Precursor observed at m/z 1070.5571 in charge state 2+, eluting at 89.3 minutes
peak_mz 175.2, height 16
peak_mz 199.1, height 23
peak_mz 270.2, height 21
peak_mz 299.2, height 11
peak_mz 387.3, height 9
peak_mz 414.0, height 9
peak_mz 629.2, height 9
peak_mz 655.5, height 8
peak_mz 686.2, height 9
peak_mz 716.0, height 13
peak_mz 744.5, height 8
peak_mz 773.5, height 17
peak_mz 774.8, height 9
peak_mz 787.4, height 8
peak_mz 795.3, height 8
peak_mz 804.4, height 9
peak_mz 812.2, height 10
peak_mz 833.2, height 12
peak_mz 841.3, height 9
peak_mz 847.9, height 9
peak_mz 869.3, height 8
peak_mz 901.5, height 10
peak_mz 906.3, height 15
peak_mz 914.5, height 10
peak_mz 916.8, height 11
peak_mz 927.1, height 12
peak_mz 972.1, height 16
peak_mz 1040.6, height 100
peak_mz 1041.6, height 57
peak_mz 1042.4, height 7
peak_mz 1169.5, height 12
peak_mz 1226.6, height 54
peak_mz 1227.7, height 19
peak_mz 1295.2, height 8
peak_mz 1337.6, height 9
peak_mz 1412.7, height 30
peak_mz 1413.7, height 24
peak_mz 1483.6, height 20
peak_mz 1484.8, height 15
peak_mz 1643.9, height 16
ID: VVAINC(cam)AGEGEPGLTDAVIVR
Conf.: confident
Modifications: carbamidomethylation on C6
Elemental formula: C91H154N26O31S
Calculated monoisotopic mass: 2139.0994 Da
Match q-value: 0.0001
From protein: Titin isoform X1 (ttn.2, A0AC58GHF7)
Species: Danio rerio
Stretches of unproven order: I4-N5, G8-E9, P12-L14, T15-V18, I19-V20
Ion assignments:
- y10, 1040.6
- y10 isotope, 1041.6
- y12, 1226.6
- y14, 1412.7
- y14 isotope, 1413.7
- b2, 199.1
- b3, 270.2
- y15, 1483.6
- y12 isotope, 1227.7
- y7, 773.5
- y16, 1643.9
- y1, 175.2
- y15 isotope, 1484.8
- y18-H2O++, 927.1
- y11, 1169.5
- b9, 914.5
- a6, 629.2
- y3, 387.3
- y13-H2O, 1337.6

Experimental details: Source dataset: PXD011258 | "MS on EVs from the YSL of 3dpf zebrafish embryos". Species sampled: Danio rerio. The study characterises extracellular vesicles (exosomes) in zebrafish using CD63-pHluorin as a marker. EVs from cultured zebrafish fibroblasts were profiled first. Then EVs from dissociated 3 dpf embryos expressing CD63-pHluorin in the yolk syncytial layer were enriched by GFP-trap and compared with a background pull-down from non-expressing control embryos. Sample conditions: material: extracellular vesicles. enzyme=trypsin. MS2 spectra: HCD, acquired on LTQ Orbitrap. Low-resolution MS/MS; allow 0.5 m/z on fragment masses.